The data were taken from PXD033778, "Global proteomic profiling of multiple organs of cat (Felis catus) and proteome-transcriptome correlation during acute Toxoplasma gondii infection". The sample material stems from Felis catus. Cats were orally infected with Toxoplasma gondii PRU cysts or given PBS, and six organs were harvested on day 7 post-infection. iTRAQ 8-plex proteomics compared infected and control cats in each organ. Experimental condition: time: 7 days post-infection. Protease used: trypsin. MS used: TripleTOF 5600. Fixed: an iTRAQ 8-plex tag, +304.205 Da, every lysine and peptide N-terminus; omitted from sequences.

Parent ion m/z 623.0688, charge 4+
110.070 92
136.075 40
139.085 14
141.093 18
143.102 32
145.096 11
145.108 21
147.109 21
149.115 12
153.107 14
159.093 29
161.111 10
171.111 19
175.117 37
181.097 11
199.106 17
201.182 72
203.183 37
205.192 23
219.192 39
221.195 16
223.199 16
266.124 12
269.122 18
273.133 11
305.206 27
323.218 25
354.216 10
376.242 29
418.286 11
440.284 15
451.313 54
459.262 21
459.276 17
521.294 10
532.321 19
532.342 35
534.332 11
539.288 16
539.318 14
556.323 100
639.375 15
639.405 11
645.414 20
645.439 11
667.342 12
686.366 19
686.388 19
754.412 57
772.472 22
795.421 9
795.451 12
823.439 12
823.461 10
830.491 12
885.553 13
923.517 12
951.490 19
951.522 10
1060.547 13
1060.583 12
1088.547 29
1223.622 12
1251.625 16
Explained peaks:
175.12  y1 +R
459.26  y4 +GNI
556.32  y5 +P
754.41  y7 +PT
539.32  b2 +SF
686.39  b3 +F
823.44  b4 +H
951.49  b5 +Q
1088.55  b6 +H
1251.63  b7 +Y
539.29  y5-NH3
521.29  b2-H2O
1223.62  a7
269.12  int PGN
110.07  immonium H
136.08  immonium Y
Proposed peptide: SFFHQHYLGGQEPTPGNIR (almost certain, 99%)
Chemical formula: C106[13C]7H165N32[15N]O31; Calculated mass: 2488.2554 Da; Share of listed intensity explained: 36%; Protein match: Large proline-rich protein BAG6 (BAG6, A0ABI7ZFA7)